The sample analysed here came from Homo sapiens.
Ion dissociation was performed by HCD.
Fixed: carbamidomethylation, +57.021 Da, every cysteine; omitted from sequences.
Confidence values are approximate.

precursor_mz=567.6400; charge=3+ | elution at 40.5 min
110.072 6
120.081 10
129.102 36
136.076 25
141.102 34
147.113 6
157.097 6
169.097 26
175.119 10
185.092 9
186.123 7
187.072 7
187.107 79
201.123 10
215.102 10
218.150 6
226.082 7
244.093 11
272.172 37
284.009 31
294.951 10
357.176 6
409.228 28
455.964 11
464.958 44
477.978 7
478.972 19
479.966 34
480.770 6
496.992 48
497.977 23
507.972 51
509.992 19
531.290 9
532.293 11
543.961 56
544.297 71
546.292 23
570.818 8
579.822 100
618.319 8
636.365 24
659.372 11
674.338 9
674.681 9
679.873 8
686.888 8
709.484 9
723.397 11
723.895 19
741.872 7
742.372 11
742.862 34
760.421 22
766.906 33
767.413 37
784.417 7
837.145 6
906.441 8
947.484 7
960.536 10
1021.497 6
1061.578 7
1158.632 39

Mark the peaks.
immonium H = 110.072 | a2 = 141.102 | b2 = 169.097 | y1 = 175.119 | y2 = 272.172 | y3 = 409.228 | y8 2+ = 480.770 | y9 2+ = 531.290 | y15 3+ = 543.961 | y15 3+ 13C = 544.297 | y4 = 546.292 | y10-H2O 2+ = 570.818 | y10 2+ = 579.822 | y11 2+ = 636.365 | y5 = 659.372 | y12 2+ = 679.873 | y13 2+ = 723.397 | y13 2+ 13C = 723.895 | y6 = 760.421 | y14 2+ = 766.906 | y14 2+ 13C = 767.413 | y8 = 960.536 | y9 = 1061.578 | y10 = 1158.632

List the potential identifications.
APSSSLPTSLTIHHPR 99%